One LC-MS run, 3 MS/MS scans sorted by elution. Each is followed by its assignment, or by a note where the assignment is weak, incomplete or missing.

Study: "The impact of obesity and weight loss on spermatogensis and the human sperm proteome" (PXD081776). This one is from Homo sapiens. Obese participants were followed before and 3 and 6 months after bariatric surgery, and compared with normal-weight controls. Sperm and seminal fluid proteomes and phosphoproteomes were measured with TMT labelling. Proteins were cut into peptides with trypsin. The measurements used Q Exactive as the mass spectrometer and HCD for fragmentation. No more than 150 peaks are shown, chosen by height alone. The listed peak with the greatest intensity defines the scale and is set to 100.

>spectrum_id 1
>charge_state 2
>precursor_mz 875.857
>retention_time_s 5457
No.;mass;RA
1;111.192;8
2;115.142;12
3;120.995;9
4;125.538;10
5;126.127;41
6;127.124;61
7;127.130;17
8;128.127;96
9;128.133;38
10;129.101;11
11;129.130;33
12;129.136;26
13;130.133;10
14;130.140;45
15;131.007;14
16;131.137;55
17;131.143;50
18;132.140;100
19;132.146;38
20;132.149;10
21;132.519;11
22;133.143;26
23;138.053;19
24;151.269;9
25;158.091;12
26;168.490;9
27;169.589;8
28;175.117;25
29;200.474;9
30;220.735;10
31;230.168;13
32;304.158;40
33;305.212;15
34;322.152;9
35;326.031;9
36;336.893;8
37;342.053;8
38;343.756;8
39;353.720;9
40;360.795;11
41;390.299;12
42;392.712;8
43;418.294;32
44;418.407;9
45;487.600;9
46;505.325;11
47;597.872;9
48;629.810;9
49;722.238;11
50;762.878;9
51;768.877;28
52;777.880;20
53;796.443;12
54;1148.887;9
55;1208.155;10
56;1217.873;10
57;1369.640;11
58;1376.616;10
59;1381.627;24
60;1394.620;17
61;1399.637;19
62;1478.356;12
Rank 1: [TMTpro]-ISYQS[Phospho]S[Phospho]STEER
ID confidence: 30%
Other possibilities: [TMTpro]-ISYQS[Phospho]SS[Phospho]TEER [20%]; [TMTpro]-ISYQSS[Phospho]S[Phospho]TEER [20%]; [TMTpro]-ISYQS[Phospho]SST[Phospho]EER [10%]
Neutral mass: 1749.699 Da
Assignments for the first candidate: 175.12 -> y1 +R, 304.16 -> y2 +E, 418.29 -> b1 +[TMTpro]-I, 505.33 -> b2 +S, 796.44 -> b4 +YQ, 158.09 -> y1-NH3, 390.30 -> a1, 305.21 -> intact tag, 126.13 -> reporter, 127.12 -> reporter, 127.13 -> reporter, 128.13 -> reporter, 128.13 -> reporter, 129.13 -> reporter, 129.14 -> reporter, 130.13 -> reporter, 130.14 -> reporter, 131.14 -> reporter, 131.14 -> reporter, 132.14 -> reporter, 132.15 -> reporter, 132.15 -> reporter, 133.14 -> reporter

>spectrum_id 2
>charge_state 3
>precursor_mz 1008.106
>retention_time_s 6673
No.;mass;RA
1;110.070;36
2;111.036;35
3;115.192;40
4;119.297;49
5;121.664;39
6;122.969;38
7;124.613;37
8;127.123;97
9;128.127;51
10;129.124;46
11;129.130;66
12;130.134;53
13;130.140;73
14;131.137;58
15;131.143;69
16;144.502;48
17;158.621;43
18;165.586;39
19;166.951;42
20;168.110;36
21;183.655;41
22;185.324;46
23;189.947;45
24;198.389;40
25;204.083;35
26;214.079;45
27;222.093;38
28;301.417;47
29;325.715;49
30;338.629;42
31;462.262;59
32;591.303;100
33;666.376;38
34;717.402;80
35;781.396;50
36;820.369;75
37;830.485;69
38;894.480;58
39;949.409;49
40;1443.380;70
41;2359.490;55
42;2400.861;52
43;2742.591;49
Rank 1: [TMTpro]-IM[Oxidation]TDIIS[Phospho]IGSDNEM[Oxidation]HENDESVTR
ID confidence: 80%
Other possibilities: [TMTpro]-IM[Oxidation]TDIISIGS[Phospho]DNEM[Oxidation]HENDESVTR [10%]
Protein match: Equatorin (EQTN, Q9NQ60)
Neutral mass: 3021.296 Da
Assignments for the first candidate: 462.26 -> y4, 591.30 -> y5 +E, 820.37 -> y7 +ND, 949.41 -> y8 +E, 666.38 -> b3 +[TMTpro]-IM[Oxidation]T, 781.40 -> b4 +D, 894.48 -> b5 +I, 717.40 -> b4-CH4SO, 830.49 -> b5-CH4SO, 110.07 -> Imm-H, 127.12 -> reporter, 128.13 -> reporter, 129.13 -> reporter, 130.13 -> reporter, 130.14 -> reporter, 131.14 -> reporter, 131.14 -> reporter

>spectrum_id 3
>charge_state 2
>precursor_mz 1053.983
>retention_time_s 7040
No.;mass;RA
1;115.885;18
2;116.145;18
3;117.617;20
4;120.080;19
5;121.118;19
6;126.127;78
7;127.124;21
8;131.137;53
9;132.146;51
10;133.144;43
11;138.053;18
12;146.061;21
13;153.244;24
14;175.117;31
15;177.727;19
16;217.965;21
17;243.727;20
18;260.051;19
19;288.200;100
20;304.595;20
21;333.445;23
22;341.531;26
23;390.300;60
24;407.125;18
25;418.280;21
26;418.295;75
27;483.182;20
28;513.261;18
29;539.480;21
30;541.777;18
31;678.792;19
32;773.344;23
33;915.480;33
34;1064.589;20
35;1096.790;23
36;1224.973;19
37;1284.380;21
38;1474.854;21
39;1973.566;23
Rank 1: [TMTpro]-LPS[Phospho]GSGAAS[Phospho]PTGSAVDIR
ID confidence: 30%
Other possibilities: [TMTpro]-LPSGS[Phospho]GAAS[Phospho]PTGSAVDIR [25%]
Neutral mass: 2105.951 Da
Assignments for the first candidate: 175.12 -> y1 +R, 288.20 -> y2 +I, 915.48 -> y9, 418.30 -> b1 +[TMTpro]-L, 390.30 -> a1, 126.13 -> reporter, 127.12 -> reporter, 131.14 -> reporter, 132.15 -> reporter, 133.14 -> reporter